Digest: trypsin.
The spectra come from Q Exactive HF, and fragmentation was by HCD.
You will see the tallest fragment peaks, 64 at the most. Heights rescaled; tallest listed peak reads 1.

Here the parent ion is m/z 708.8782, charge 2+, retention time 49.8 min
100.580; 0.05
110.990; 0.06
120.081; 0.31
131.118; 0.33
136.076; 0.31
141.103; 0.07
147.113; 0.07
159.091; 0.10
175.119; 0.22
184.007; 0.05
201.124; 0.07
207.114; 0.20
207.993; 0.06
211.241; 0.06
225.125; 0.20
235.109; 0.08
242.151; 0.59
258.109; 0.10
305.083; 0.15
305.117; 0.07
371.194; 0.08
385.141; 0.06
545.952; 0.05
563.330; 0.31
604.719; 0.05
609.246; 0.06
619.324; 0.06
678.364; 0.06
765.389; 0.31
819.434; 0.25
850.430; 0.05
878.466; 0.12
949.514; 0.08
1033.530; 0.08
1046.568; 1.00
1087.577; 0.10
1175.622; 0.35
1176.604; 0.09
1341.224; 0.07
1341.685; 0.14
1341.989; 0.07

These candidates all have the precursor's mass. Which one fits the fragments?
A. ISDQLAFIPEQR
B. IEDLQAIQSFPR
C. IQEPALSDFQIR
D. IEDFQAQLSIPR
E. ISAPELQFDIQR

Choice C, IQEPALSDFQIR.

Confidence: near certain
Annotated peaks:
175.119 y1
563.330 y4
678.364 y5
765.389 y6
878.466 y7
949.514 y8
1046.568 y9
1175.622 y10
242.151 b2
371.194 b3
225.125 b2-NH3
201.124 int(LS)
258.109 int(QE)
120.081 Imm-F